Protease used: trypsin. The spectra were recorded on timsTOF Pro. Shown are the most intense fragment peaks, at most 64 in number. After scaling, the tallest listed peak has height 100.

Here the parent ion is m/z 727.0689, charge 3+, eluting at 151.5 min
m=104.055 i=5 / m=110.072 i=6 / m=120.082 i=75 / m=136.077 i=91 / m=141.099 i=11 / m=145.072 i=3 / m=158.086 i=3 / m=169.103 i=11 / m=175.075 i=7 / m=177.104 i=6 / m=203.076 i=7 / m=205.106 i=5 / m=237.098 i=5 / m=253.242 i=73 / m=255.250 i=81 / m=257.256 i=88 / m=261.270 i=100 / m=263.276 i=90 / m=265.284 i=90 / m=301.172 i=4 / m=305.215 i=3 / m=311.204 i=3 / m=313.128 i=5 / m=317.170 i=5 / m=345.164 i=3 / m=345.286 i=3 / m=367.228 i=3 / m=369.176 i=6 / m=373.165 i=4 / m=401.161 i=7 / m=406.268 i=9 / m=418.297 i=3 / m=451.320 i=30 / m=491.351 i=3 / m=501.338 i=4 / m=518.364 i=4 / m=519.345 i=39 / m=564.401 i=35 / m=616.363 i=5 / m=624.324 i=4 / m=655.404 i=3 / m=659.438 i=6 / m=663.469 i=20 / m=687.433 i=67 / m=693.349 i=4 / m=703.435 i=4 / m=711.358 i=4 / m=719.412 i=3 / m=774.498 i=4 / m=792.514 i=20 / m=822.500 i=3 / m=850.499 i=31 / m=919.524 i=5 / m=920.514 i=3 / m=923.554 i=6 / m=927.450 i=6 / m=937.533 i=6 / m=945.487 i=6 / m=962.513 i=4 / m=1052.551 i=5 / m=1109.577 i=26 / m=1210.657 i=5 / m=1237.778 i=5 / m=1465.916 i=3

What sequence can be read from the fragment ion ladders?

For precursor m/z 727.0689 and charge 3+: neutral mass 2178.185 Da.

y ions, from the C-terminus, starting at water plus a proton (19.018):
y1 451.320: +432.302 = K(+304.21)
y2 564.401: +113.081 = L/I
y3 663.469: +99.068 = V
y4 792.514: +129.045 = E
y5 923.554: +131.040 = M
Last y ion to whole peptide (MH+): 1255.64 = residues left unassigned

b ladder, read from the N-terminal end, beginning with a proton (1.007):
b1 406.268: +405.261 = T with the terminal +304.21
b2 519.345: +113.077 = L/I
b4 687.433: +168.088 = tentatively A + P, order unknown
b5 850.499: +163.066 = Y
b6 937.533: +87.034 = S
b7 1052.551: +115.018 = D
b8 1109.577: +57.026 = G

The complement of y 923.554 lies 147.07 from b 1109.577: F

These singly charged ions give only part of the sequence: (tmtpro)-TL[168.088]YSDGFMEVLK(tmtpro). Read L as L or I.

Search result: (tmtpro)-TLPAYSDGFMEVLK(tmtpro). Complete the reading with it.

168.088: PA, 168.090 by calculation
Total: 2178.189 Da calculated, 2178.185 Da from the precursor.

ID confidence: 99%
Assignments: y1 at 451.32; y2 at 564.40; y3 at 663.47; y4 at 792.51; y5 at 923.55; b1 at 406.27; b2 at 519.35; b4 at 687.43; b5 at 850.50; b6 at 937.53; b7 at 1052.55; b8 at 1109.58; y4-H2O at 774.50; b2-H2O at 501.34; b6-H2O at 919.52; a2 at 491.35; a4 at 659.44; a5 at 822.50; Imm-M at 104.06; Imm-F at 120.08; Imm-Y at 136.08; tag ion at 305.22